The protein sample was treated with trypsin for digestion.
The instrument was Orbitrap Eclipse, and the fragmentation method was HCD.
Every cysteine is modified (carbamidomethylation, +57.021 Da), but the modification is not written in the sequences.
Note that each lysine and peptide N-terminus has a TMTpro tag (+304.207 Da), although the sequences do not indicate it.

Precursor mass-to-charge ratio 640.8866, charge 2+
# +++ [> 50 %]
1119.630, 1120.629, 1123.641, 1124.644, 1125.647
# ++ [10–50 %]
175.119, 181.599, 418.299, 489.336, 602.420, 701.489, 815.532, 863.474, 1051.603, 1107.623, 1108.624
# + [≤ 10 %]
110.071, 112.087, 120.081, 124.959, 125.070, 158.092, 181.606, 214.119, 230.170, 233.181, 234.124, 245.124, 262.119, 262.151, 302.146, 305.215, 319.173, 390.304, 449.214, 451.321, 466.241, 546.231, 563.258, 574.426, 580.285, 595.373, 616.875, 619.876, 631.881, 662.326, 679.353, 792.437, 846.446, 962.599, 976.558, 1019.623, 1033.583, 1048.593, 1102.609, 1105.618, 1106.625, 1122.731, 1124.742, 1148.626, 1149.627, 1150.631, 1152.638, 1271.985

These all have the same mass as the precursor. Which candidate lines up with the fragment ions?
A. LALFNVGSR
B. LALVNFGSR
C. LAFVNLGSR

Selected: B, LALVNFGSR.

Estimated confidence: 99%
Identified fragments:
175.12	y1
262.15	y2
319.17	y3
466.24	y4
580.29	y5
679.35	y6
792.44	y7
863.47	y8
418.30	b1
489.34	b2
602.42	b3
701.49	b4
815.53	b5
962.60	b6
1019.62	b7
158.09	y1-NH3
245.12	y2-NH3
302.15	y3-NH3
449.21	y4-NH3
563.26	y5-NH3
662.33	y6-NH3
846.45	y8-NH3
390.30	a1
574.43	a3
631.88	p-H2O(2+)
112.09	R-NH3 immonium
120.08	F immonium
305.22	intact tag